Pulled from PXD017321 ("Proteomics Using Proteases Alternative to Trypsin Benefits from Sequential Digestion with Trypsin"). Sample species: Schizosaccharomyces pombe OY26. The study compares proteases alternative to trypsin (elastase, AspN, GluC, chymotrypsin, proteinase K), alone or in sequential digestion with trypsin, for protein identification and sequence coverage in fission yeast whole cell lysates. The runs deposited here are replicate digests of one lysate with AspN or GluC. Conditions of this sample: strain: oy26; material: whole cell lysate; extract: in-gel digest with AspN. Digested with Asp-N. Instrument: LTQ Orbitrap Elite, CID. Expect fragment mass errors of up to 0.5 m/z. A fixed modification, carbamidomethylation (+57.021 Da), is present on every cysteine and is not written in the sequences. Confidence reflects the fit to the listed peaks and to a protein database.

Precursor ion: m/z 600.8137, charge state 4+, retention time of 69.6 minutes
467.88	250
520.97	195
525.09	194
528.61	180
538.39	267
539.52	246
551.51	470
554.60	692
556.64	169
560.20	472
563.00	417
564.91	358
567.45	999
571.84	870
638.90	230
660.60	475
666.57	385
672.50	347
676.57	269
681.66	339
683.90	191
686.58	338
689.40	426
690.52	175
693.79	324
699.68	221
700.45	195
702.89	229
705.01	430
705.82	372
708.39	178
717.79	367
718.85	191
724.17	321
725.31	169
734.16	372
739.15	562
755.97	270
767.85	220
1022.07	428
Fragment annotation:
  660.60 y11²⁺
  734.16 y12²⁺ +M[Oxidation]
  467.88 b9²⁺
  681.66 b18³⁺
  724.17 b19³⁺ +K
Rank 1: DATGPKHINM[Oxidation]EISRAQFEKLV
ID confidence: 0.90
Mods: oxidation on M10 | Formula: C104H170N30O33S | Monoisotopic mass: 2399.2267 Da | Precursor error: -0.4 ppm | Bond coverage: 4 of 20 | Precursor neutral mass: 2399.226 Da